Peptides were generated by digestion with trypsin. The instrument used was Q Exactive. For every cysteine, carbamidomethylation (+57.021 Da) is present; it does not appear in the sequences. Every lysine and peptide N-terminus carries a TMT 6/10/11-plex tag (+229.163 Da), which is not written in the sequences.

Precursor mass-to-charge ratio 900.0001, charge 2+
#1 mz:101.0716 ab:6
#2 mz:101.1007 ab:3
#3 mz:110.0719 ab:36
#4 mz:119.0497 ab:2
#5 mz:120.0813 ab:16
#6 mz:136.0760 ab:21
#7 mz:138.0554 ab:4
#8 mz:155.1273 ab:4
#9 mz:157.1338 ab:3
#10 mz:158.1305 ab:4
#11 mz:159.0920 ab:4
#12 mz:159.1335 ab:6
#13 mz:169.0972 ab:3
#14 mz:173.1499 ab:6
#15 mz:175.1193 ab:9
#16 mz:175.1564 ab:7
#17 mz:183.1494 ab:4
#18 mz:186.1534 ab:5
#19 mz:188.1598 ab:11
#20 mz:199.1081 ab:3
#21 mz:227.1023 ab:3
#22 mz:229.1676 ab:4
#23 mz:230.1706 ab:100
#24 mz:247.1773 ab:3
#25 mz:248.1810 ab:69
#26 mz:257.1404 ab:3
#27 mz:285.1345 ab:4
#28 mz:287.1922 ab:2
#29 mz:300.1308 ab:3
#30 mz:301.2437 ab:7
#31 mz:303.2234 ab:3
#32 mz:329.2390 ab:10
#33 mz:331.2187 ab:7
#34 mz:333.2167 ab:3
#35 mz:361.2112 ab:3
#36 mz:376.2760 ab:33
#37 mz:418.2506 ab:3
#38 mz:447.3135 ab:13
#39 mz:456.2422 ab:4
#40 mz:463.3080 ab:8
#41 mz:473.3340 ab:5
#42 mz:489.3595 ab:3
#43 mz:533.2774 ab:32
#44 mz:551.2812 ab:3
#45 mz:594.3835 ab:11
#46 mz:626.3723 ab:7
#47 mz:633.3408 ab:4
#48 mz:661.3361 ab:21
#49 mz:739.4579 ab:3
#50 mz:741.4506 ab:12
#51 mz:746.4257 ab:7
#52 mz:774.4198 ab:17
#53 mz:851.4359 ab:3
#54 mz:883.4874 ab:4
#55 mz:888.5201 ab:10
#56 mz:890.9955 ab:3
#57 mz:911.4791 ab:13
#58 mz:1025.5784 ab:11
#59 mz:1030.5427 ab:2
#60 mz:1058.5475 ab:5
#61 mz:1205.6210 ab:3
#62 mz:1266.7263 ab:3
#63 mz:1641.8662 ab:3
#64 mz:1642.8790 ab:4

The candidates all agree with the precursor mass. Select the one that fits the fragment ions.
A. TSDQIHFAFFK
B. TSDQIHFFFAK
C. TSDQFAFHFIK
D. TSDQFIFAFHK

B.

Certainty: 0.99
Ions assigned:
  376.2760 y1
  447.3135 y2
  594.3835 y3
  741.4506 y4
  888.5201 y5
  1025.5784 y6
  1266.7263 y8
  331.2187 b1
  418.2506 b2
  533.2774 b3
  661.3361 b4
  774.4198 b5
  911.4791 b6
  456.2422 b6^2+
  1058.5475 b7
  1205.6210 b8
  303.2234 a1
  633.3408 a4
  746.4257 a5
  883.4874 a6
  890.9955 prec-H2O^2+
  257.1404 internal HF-CO
  285.1345 internal HF
  101.0716 Imm-Q
  110.0719 Imm-H
  120.0813 Imm-F
  230.1706 whole tag